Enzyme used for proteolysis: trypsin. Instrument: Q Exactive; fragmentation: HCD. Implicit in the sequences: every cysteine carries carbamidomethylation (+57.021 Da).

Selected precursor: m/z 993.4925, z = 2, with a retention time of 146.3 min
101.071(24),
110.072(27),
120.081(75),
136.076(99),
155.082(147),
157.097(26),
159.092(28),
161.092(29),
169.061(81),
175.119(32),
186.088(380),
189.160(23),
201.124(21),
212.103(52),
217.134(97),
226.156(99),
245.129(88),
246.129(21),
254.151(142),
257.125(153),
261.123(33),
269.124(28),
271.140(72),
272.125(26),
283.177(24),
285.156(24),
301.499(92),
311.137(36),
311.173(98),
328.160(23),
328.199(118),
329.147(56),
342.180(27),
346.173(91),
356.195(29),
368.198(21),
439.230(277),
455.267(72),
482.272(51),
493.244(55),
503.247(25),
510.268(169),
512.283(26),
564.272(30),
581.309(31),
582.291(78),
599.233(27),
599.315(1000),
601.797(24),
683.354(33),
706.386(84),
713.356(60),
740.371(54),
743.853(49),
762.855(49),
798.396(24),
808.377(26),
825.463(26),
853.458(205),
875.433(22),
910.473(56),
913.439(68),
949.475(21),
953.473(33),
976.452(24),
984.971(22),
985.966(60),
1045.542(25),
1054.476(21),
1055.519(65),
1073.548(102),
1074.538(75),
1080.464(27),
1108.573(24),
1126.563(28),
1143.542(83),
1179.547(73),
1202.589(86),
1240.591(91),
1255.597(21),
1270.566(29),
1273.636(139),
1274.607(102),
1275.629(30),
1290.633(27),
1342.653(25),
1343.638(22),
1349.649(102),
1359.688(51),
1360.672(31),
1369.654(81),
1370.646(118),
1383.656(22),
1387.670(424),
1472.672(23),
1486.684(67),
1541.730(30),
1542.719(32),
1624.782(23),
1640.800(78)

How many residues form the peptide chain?
Peptide length = 22 residues.

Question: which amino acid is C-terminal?
Alanine (A).

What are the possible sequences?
{"FPPLGGGGGIGYEANPGVGQAA": 0.99}

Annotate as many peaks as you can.
161.09 y(2), 346.17 y(4), 599.32 y(7), 713.36 y(8), 913.44 y(10), 1360.67 y(15), 245.13 b(2), 342.18 b(3), 455.27 b(4), 512.28 b(5), 683.35 b(8), 740.37 b(9), 853.46 b(10), 910.47 b(11), 1073.55 b(12), 1202.59 b(13), 1273.64 b(14), 1387.67 b(15), 1541.73 b(17), 1640.80 b(18), 271.14 y(3)-H2O, 272.13 y(3)-NH3, 328.16 y(4)-H2O, 329.15 y(4)-NH3, 582.29 y(7)-NH3, 1342.65 y(15)-H2O, 1343.64 y(15)-NH3, 1055.52 b(12)-H2O, 1255.60 b(14)-H2O, 1369.65 b(15)-H2O, 1370.65 b(15)-NH3, 217.13 a(2), 825.46 a(10), 1045.54 a(12), 984.97 precursor-NH3++, 155.08 int(PG), 157.10 int(GV), 186.09 int(AN), 212.10 int(NP), 254.15 int(PGV), 257.13 int(GQA), 269.12 int(NPG), 285.16 int(VGQ), 311.17 int(PGVG), 356.20 int(VGQA), 439.23 int(PGVGQ), 510.27 int(PGVGQA), 101.07 immonium Q, 120.08 immonium F, 136.08 immonium Y

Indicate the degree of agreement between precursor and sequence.
+3.1 ppm, based on a calculated m/z of 993.4894.